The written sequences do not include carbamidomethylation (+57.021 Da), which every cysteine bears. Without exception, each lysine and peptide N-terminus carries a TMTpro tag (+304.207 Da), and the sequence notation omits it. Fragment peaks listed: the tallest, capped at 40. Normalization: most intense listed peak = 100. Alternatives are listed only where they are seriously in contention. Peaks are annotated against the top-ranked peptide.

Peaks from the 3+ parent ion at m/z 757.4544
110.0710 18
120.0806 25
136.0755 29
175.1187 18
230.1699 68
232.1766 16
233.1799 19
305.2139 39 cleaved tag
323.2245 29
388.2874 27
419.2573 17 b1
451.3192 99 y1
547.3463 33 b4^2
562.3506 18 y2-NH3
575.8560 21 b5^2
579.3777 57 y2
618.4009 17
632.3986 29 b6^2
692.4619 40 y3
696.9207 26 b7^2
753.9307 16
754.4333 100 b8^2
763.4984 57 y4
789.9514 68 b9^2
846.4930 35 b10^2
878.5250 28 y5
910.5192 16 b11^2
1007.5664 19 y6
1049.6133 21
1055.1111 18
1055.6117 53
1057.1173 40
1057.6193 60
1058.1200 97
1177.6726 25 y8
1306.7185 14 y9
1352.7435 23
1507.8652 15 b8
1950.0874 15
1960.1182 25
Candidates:
1. NKLEGLEDALQK, probability 0.99
Mods: only the fixed ones
Molecular formula: C82[13C]21H175N19[15N]6O30
Calculated mass: 2269.3463 Da
Backbone bonds with an ion: 10 of 11
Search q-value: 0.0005
Precursor neutral mass: 2269.341 Da

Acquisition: The sample is from Homo sapiens. Digestion protease: trypsin. Precursors were fragmented using HCD; instrument: Orbitrap Exploris 480.